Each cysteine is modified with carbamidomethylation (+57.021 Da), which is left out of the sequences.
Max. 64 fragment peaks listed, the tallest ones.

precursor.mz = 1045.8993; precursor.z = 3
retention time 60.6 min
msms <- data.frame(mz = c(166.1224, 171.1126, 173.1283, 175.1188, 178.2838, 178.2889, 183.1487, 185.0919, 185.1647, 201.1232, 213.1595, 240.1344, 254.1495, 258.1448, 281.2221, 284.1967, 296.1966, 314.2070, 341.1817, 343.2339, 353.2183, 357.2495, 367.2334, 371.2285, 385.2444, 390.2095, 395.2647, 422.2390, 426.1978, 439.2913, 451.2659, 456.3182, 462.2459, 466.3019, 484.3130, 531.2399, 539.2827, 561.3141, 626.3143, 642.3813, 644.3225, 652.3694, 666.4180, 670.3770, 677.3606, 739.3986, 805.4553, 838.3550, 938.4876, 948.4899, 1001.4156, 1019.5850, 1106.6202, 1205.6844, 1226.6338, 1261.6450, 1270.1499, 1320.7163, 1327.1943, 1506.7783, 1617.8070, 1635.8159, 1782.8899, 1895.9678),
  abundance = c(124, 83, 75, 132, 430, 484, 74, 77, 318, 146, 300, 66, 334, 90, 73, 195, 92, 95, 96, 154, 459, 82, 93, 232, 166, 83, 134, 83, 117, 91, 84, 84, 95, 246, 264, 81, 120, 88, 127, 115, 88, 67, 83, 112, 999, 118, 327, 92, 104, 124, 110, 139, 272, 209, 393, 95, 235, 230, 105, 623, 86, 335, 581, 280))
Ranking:
- IVASLISPTSGTLLFEGEDVSTLKPEIYR, 99%
Molecular formula: C142H231N33O46
Bond coverage: 18 of 28
Species: Escherichia coli
Precursor neutral mass: 3134.676 Da
Residues whose order the peaks leave open: I1-V2, P8-L13, G17-E18, T22-L23, P25-E26, I27-Y28
Marked peaks: 171.1126: internal-VA; 173.1283: internal-SL-28; 175.1188: y1; 185.0919: internal-SP; 185.1647: a2; 201.1232: internal-SL; 213.1595: b2; 240.1344: internal-VAS-18; 258.1448: internal-VAS; 284.1967: b3; 296.1966: internal-SLI-18; 314.2070: internal-SLI; 343.2339: a4; 353.2183: b4-18; 371.2285: b4; 385.2444: internal-ASLI; 451.2659: y3; 456.3182: a5; 466.3019: b5-18; 484.3130: b5; 666.4180: b7-18; 677.3606: y5; 805.4553: y6; 948.4899: y16(2+); 1019.5850: y8; 1106.6202: y9; 1205.6844: y10; 1226.6338: y22(2+); 1261.6450: y23-17(2+); 1270.1499: y23(2+); 1320.7163: y11; 1506.7783: y13; 1617.8070: y14-18; 1635.8159: y14; 1782.8899: y15; 1895.9678: y16

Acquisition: Taxonomy: Escherichia coli. Conditions of this sample: run type: fraction series; strain: K12; material: affinity pull-down eluate from cell lysate; genotype: SPA-tagged nusG; treatment: anti-FLAG pull-down, bait NusG; extract: sulfo-SDA crosslinked tryptic peptides, peptide size exclusion fraction; fraction: SEC fraction 06. The proteins underwent trypsin digestion. Measured on Orbitrap Fusion Lumos.